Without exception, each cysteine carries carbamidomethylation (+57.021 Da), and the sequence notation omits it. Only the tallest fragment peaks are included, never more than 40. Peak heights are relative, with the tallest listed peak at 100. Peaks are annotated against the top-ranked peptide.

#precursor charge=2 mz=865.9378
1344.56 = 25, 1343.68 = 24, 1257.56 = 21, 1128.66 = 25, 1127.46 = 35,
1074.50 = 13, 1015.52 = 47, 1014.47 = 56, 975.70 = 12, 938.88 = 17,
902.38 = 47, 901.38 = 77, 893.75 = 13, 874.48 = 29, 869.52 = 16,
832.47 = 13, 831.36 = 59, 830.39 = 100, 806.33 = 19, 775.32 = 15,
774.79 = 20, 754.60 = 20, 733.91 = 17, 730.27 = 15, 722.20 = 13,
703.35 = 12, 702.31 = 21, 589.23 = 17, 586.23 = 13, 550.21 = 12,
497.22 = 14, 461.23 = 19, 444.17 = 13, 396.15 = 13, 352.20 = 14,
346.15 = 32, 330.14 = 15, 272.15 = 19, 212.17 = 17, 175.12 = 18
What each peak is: 175.12 [y1]; 212.17 [b3-H2O]; 346.15 [y3]; 444.17 [y4-NH3]; 461.23 [y4]; 586.23 [b7-H2O]; 589.23 [y5]; 702.31 [y6]; 703.35 [y6 iso1]; 830.39 [y8 or b9]; 901.38 [y9]; 902.38 [y9 iso1]; 1014.47 [y10]; 1127.46 [y11]; 1128.66 [y11 iso1]; 1343.68 [y13]; 1344.56 [y13 iso1]
Leading candidate: GTASASEILAGALQDNGR
Match confidence: very high, 99%
Modifications: none | Monoisotopic mass: 1729.8595 Da | Explained intensity: 55% | Bond coverage: 9 of 17 | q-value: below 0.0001 | Protein's organism: Trichodesmium erythraeum

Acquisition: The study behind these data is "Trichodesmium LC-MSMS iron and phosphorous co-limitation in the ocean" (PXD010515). The biological source of the sample is Trichodesmium erythraeum IMS101. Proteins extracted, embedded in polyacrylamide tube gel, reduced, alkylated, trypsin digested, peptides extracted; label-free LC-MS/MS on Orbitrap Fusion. Sample details: strain: IMS101. Digest: trypsin. Recorded on Orbitrap Fusion. Expect fragment mass errors of up to 0.5 m/z.